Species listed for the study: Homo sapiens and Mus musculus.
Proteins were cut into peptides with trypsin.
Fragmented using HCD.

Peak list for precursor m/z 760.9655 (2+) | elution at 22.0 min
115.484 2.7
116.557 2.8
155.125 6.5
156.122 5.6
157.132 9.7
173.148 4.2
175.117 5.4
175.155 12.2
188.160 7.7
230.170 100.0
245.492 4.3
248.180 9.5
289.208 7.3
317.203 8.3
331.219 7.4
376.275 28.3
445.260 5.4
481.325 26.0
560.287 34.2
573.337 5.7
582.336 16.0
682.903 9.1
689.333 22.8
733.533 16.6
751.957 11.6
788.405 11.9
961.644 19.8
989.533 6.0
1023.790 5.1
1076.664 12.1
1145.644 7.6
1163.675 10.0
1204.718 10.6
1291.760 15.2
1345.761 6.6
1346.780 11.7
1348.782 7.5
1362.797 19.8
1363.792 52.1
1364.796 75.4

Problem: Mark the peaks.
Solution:
376.275,y(1) +K(tmt)
733.533,y(2) +K(tmt)
961.644,y(4) +EV
481.325,y(4)(2+)
1076.664,y(5) +D
1204.718,y(6) +Q
317.203,b(1) +(tmt)-S
445.260,b(2) +Q
560.287,b(3) +D
689.333,b(4) +E
788.405,b(5) +V
1145.644,b(6) +K(tmt)
573.337,b(6)(2+)
289.208,a(1)
751.957,precursor-H2O(2+)
230.170,whole tag

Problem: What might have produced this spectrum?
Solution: (tmt)-SQDEVK(tmt)K(tmt)
Match probability: 98%

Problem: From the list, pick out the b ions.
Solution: b1, b2, b3, b4, b5 and b6.

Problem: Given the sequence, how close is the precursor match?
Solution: Error -0.9 ppm vs. calculated m/z 760.9662.